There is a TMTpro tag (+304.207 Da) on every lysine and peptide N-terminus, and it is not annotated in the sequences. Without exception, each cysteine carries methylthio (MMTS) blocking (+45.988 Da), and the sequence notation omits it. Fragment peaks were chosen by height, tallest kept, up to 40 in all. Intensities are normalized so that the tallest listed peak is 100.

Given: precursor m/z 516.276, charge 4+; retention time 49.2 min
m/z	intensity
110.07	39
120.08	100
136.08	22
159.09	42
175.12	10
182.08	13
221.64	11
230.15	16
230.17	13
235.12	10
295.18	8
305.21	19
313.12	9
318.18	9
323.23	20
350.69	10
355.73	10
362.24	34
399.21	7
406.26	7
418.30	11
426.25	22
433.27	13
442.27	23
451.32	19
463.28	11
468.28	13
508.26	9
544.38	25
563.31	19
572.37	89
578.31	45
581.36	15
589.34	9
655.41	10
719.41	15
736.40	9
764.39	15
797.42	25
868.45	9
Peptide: SADWLGLFAPHHGPPR
Conf.: secure
Lower-ranked matches: nothing close
Modifications: only the fixed ones
Chemical formula: C90[13C]7H141N25[15N]2O23
Calculated monoisotopic mass: 2061.0869 Da
Cleavages seen: 10 of 15
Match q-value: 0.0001
Species: Homo sapiens
Observed mass: 2061.075 Da
Order taken from the database: S1-A2, L5-L7, G13-P15
Ion assignments: 110.07 -> immonium H; 120.08 -> immonium F; 159.09 -> immonium W; 175.12 -> y1; 235.12 -> int. PH; 305.21 -> cleaved tag; 318.18 -> int. GLF; 350.69 -> y6^2+; 399.21 -> y7^2+; 426.25 -> y4; 463.28 -> b2; 508.26 -> y9^2+; 563.31 -> y5; 578.31 -> b3; 736.40 -> a4; 764.39 -> b4; 797.42 -> y7; 868.45 -> y8

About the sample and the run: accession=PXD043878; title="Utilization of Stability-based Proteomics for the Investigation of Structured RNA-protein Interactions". The sample originates from Homo sapiens. Conditions of this sample: strain: LNCaP; material: nuclear lysate. The sample was digested using trypsin. Acquisition details: instrument Orbitrap Exploris 480, fragmentation HCD.